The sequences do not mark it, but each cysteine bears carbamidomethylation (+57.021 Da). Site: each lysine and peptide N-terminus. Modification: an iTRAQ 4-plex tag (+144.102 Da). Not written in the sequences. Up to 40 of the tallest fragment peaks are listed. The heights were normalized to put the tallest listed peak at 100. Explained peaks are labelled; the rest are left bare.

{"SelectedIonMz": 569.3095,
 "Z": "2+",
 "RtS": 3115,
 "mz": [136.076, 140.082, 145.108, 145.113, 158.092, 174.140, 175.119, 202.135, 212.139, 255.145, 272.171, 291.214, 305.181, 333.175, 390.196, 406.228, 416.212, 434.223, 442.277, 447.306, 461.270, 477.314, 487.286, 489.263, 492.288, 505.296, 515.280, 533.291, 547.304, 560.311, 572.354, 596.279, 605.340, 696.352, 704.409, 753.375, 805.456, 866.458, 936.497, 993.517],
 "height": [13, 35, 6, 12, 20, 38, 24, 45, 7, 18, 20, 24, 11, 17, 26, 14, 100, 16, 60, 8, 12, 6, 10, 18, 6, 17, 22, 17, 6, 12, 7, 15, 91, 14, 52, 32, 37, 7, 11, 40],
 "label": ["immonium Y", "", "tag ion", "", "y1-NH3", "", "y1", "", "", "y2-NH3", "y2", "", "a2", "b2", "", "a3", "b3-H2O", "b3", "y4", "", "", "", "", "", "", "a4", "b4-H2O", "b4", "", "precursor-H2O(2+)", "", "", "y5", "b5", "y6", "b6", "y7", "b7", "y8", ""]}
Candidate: GMTVYGLPR - 0.99
Modified residues: only the fixed ones; Chemical formula: C48[13C]3H84N13[15N]O13S; Calculated mass: 1136.6134 Da; Species: Homo sapiens

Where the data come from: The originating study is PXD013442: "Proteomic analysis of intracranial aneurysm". Sample organism: Homo sapiens. Recorded for this sample: material: brain vessel tissue; groups in itraq mix: control and three intracranial aneurysm subgroups (pooled). Enzymatic digestion was performed using trypsin. MS/MS on LTQ Orbitrap, fragmentation by HCD.